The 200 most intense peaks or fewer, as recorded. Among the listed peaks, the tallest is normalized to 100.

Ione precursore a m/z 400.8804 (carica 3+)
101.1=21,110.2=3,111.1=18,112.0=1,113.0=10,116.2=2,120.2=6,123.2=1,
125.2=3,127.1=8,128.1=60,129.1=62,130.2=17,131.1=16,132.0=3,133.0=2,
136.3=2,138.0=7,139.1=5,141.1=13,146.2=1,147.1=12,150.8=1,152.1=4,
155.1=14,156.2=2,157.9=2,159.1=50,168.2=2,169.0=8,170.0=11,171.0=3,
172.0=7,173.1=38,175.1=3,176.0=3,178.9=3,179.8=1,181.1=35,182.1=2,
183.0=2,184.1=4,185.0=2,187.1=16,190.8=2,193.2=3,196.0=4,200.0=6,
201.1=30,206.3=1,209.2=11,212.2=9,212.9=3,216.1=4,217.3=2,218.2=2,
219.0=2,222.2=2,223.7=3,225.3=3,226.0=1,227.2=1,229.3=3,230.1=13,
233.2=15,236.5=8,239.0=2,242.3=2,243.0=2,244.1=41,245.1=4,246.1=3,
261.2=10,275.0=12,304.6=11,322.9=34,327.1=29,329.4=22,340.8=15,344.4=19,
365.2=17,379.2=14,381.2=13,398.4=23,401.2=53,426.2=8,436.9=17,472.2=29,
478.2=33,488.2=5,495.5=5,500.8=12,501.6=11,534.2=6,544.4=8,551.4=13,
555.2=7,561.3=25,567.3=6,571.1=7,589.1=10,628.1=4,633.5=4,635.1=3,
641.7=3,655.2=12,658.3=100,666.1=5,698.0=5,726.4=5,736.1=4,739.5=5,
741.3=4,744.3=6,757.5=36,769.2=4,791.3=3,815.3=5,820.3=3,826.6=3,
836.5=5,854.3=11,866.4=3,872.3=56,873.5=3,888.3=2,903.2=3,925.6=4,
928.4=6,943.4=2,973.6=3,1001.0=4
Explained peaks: 147.1 [y1 +K] | 261.2 [y2 +N] | 658.3 [y5 +SFY] | 757.5 [y6 +V] | 379.2 [y6(2+)] | 472.2 [y8(2+) +SV] | 159.1 [b2 +SA] | 129.1 [y1-H2O] | 141.1 [b2-H2O] | 327.1 [b4-H2O] | 230.1 [a3] | 120.2 [F immonium]
Proposed sequence: SAVSVVSFYNK, high
Modified residues: none; Calculated mass: 1199.6186 Da; Precursor mass error: +0.6 ppm; Matched intensity: 26%; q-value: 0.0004; Observed mass: 1199.619 Da

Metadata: Peptides were produced with trypsin as the protease. For these measurements the instrument was Orbitrap Fusion Lumos. Expect fragment mass errors of up to 0.5 m/z.